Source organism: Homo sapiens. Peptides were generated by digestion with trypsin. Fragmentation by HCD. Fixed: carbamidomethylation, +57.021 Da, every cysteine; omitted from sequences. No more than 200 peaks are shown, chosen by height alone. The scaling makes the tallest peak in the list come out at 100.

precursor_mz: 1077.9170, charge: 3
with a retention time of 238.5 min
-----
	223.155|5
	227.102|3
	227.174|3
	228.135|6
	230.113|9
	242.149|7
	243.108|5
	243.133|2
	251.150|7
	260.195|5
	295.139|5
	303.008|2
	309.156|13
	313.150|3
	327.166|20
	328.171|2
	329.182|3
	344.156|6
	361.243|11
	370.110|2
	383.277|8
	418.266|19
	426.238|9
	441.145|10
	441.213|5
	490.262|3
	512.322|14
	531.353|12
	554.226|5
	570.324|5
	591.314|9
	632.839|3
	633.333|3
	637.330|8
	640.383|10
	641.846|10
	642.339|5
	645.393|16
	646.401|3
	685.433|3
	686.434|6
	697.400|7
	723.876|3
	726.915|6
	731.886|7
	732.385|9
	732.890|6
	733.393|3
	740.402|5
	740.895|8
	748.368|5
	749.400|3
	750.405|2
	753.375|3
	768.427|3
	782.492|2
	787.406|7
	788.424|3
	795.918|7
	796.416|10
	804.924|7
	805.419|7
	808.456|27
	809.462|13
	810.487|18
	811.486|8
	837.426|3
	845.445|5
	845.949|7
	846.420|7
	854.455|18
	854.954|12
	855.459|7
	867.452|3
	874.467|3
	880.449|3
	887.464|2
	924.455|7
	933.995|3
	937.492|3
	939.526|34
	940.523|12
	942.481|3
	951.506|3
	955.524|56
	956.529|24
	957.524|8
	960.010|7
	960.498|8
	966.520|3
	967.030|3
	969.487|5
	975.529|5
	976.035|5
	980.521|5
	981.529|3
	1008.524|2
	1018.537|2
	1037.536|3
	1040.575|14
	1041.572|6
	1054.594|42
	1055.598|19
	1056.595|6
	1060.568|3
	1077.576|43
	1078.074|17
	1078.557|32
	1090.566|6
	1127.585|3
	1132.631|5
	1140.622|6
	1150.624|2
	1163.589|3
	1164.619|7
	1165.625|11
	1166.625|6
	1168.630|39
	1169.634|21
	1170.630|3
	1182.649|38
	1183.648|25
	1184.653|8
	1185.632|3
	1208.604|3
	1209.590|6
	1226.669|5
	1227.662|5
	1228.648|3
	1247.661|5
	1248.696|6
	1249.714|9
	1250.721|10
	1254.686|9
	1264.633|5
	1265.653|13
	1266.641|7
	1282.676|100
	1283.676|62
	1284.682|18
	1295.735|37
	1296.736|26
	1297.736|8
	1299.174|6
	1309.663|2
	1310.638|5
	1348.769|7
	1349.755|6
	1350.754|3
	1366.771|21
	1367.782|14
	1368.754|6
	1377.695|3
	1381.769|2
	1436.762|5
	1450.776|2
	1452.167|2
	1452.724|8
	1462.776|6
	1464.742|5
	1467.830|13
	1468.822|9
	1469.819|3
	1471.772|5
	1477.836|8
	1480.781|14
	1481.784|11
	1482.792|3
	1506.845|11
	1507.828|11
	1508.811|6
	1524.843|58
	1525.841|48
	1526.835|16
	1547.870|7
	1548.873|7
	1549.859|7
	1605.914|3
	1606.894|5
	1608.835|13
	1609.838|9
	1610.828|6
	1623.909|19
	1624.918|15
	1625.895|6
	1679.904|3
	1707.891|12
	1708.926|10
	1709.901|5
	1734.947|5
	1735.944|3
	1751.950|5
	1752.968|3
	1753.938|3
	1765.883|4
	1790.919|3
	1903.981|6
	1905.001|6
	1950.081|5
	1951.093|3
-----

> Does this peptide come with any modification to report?
No.

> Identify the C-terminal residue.
It is lysine (K).

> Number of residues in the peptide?
Residue count: 29.

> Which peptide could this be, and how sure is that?
RLLEQGLETQNPTQVGTALQVFYNLGTLK, probability 0.99

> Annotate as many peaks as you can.
b11 (1282.676), b11 M+1 (1283.676), y14 (1524.843), y8 (955.524), y14 M+1 (1525.841), y9 (1054.594), b10 (1168.630), y10 (1182.649), y11 (1295.735), b8 (939.526), y7 (808.456), y11 M+1 (1296.736), y10 M+1 (1183.648), y8 M+1 (956.529), y12 (1366.771), b10 M+1 (1169.634), int. PTQ (327.166), y4 (418.266), y15 (1623.909), y9 M+1 (1055.598), b15 2+ (854.455), b11 M+2 (1284.682), b7 (810.487), y6 (645.393), y14 M+2 (1526.835), y15 M+1 (1624.918), b4 (512.322), b13 (1480.781), b9 (1040.575), y12 M+1 (1367.782), int. PTQ-H2O (309.156), b14 (1608.835), y7 M+1 (809.462), y13 (1467.830), b11-NH3 (1265.653), b15 2+ M+1 (854.954), y5 (531.353), b8 M+1 (940.523), b15 (1707.891), y14-NH3 (1507.828), y10-NH3 (1165.625), y14-H2O (1506.845), y3 (361.243), b13 M+1 (1481.784), b11 2+ (641.846), b14-NH3 2+ (796.416), b5 (640.383), int. PTQV (426.238), b14 M+1 (1609.838), b13-NH3 2+ (732.385), y13 M+1 (1468.822), int. TQ (230.113), a11 (1254.686), y10 M+2 (1184.653), y8 M+2 (957.524), b3 (383.277), b18-NH3 2+ (960.498), y11 M+2 (1297.736), b7 M+1 (811.486), b13 2+ (740.895), y12-H2O (1348.769), b14 2+ (804.924), b14-H2O 2+ (795.918), int. LQ (242.149), b14 2+ M+1 (805.419), b15 2+ M+2 (855.459), b18-H2O 2+ (960.010), b6 (697.400), b13-H2O 2+ (731.886), b15-NH3 2+ (845.949), b9 M+1 (1041.572), int. TQN (344.156), b13-NH3 2+ M+1 (732.890), y10-NH3 M+1 (1166.625), int. QV (228.135), y12-NH3 (1349.755), b14 M+2 (1610.828), y9 M+2 (1056.595), b13-H2O (1462.776), int. TQNP (441.213), y18 2+ M+1 (976.035), y18 2+ (975.529), int. QN (243.108), b15-H2O 2+ (845.445), y2 (260.195), y16 (1751.950), int. NPT-H2O (295.139), y15-NH3 (1606.894), y16-NH3 (1734.947), y18 (1950.081), int. LL (227.174), y18 M+1 (1951.093), b11-NH3 2+ (633.333), a15 (1679.904), int. TQV (329.182), y6 M+1 (646.401), y15-H2O (1605.914), y18-H2O 2+ M+1 (967.030), b13-NH3 2+ M+2 (733.393), y16 M+1 (1752.968), y12-NH3 M+1 (1350.754), y18-H2O 2+ (966.520), b10 M+2 (1170.630), y16-NH3 M+1 (1735.944), int. NPT (313.150), b13 M+2 (1482.792), y13 M+2 (1469.819), b11-H2O 2+ (632.839), int. PTQ M+1 (328.171), b10-H2O (1150.624), int. LE (243.133), a7 (782.492), y13-NH3 (1450.776)

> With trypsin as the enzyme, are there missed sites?
n = 1; after R1.